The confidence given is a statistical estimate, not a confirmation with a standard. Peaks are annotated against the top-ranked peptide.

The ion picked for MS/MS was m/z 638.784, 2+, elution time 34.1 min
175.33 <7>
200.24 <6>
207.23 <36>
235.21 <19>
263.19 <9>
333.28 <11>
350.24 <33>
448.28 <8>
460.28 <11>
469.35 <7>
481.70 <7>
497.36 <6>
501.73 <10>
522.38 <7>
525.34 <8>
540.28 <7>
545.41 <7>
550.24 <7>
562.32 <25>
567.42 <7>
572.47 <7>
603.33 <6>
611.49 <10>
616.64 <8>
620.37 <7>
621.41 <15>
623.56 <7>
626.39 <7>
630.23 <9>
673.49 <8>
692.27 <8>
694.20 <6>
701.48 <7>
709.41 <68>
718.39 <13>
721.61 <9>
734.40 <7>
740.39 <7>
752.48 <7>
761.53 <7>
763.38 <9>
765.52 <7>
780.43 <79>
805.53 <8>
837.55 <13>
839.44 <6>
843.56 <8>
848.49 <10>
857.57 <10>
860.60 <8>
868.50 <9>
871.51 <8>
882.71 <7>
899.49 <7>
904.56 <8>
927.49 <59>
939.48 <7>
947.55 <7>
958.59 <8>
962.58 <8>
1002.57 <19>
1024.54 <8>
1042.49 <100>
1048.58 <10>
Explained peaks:
175.33  y1
333.28  y3
448.28  y4
562.32  y5
709.41  y6
780.43  y7
927.49  y8
1042.49  y9
235.21  b2
350.24  b3
497.36  b4
692.27  y6-NH3
763.38  y7-NH3
1024.54  y9-H2O
550.24  b5-H2O
207.23  a2
469.35  a4
540.28  a5
Best candidate: SFDFAFNDASR
Confidence: almost certain
Could also be: nothing close
Chemical formula: C57H77N15O19
Monoisotopic mass: 1275.5520 Da
Matched intensity: 56%
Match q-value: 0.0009
Measured neutral mass: 1275.553 Da
Order not fixed by the main ion series: S1-F2, A9-S10

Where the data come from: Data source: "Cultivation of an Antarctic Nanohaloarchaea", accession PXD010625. Sample conditions: run type: fraction series; organism: Candidatus Nanohaloarchaeum antarcticus with Halorubrum lacusprofundi (enrichment co-culture); material: cells (whole cell protein extract); extract: SDS-PAGE gel slice, in-gel trypsin digest; fraction: gel slice below 52 kDa. Digestion of the proteins employed trypsin. The instrument in this experiment was Orbitrap Fusion Lumos. Fragment masses are of low resolution, good to about 0.5 m/z.